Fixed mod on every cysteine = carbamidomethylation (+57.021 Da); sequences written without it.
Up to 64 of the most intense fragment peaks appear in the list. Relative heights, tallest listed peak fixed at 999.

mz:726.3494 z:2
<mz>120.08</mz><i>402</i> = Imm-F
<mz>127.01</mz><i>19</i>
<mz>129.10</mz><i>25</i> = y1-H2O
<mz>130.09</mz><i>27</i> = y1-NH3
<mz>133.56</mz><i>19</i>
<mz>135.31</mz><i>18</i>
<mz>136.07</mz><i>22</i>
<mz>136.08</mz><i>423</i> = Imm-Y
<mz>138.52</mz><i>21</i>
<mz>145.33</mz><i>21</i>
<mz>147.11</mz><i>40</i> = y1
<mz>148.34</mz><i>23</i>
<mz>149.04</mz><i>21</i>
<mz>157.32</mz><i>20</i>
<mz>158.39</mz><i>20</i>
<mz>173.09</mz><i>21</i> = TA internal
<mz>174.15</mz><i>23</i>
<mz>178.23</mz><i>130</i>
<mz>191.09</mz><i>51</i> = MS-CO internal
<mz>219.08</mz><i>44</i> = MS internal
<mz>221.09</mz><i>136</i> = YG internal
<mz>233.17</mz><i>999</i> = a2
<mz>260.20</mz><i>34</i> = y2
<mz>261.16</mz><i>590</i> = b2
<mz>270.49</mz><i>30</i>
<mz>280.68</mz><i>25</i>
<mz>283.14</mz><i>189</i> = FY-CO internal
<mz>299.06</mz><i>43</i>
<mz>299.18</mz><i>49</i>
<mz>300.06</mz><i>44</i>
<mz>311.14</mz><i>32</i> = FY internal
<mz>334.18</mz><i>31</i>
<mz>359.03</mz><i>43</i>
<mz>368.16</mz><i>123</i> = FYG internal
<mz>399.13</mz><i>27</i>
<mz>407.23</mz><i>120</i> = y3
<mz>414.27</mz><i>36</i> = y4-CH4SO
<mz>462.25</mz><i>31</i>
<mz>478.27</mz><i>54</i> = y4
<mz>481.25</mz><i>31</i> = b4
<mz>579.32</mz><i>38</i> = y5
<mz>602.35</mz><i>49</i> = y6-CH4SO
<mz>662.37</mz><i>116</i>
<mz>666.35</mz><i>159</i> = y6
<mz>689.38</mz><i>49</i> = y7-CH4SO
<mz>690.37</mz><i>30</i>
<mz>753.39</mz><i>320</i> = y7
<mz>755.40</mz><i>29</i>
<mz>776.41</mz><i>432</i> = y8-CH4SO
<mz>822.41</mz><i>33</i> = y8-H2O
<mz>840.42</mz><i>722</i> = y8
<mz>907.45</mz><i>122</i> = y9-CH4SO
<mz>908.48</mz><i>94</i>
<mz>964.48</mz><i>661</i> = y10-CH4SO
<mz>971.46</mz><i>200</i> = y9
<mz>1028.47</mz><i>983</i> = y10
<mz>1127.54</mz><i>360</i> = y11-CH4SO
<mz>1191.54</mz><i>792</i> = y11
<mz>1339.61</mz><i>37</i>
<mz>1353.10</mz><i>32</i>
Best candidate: LFYGMSSSTAM(ox)LK (0.99)
PTMs: oxidation on M11
Chemical formula: C64H102N14O20S2
Precursor error: +0.4 ppm
Intensity explained: 89%
Bonds covered: 11 of 12
Taxon: Trichoplusia ni
Neutral mass: 1450.684 Da
Residues whose order the peaks leave open: L1-F2

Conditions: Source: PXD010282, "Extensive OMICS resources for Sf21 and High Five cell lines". The study covers Spodoptera frugiperda and Trichoplusia ni. Conditions of this sample: strain: High Five; material: cells; extract: tryptic peptides, high pH reversed-phase prefractionated; method: MaxQuant Andromeda peak list, HCD FTMS. Enzymatic digestion was performed using trypsin. Note that fragments of known charge are reported as if singly charged.